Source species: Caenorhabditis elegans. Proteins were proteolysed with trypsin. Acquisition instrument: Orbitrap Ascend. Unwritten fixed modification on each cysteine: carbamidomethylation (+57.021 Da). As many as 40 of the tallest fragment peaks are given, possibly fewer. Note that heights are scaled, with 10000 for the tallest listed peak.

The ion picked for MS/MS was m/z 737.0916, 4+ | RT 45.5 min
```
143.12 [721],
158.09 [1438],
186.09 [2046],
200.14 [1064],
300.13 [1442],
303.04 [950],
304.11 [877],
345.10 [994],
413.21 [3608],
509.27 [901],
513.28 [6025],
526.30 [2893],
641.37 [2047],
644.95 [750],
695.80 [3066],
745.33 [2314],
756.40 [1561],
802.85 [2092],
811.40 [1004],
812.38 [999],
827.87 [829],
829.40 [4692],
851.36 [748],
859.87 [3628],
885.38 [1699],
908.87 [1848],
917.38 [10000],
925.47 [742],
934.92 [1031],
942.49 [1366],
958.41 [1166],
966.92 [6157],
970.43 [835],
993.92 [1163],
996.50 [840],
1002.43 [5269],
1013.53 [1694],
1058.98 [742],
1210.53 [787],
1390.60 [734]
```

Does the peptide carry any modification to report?
Yes, record oxidation on M17.

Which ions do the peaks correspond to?
513.28: y5
641.37: y6
756.40: y7
1390.60: y12
695.80: y12^2+
745.33: y13^2+
802.85: y14^2+
859.87: y15^2+
917.38: y16^2+
966.92: y17^2+
644.95: y17^3+
1002.43: y18^2+
1058.98: y19^2+
1210.53: y22^2+
186.09: b2
300.13: b3
413.21: b4
526.30: b5
829.40: b8
942.49: b9
1013.53: b10
827.87: y15-CH4SO^2+
851.36: y15-NH3^2+
885.38: y16-CH4SO^2+
908.87: y16-NH3^2+
934.92: y17-CH4SO^2+
958.41: y17-NH3^2+
970.43: y18-CH4SO^2+
993.92: y18-NH3^2+
509.27: b5-NH3
811.40: b8-H2O
812.38: b8-NH3
925.47: b9-NH3
996.50: b10-NH3
158.09: a2
304.11: internal STD
345.10: internal DND

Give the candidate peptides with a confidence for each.
NANLISTDIAVDNDVNM(ox)EEDDKPGPSR
Probability correct: 0.99

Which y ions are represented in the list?
y5, y6, y7, y12, y13, y14, y15, y16, y17, y18, y19 and y22.

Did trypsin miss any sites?
No missed sites.

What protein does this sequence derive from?
Condensin complex subunit capg-1 (capg-1, G5EFJ4), residues 1055 to 1081.

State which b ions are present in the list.
b2, b3, b4, b5, b8, b9 and b10.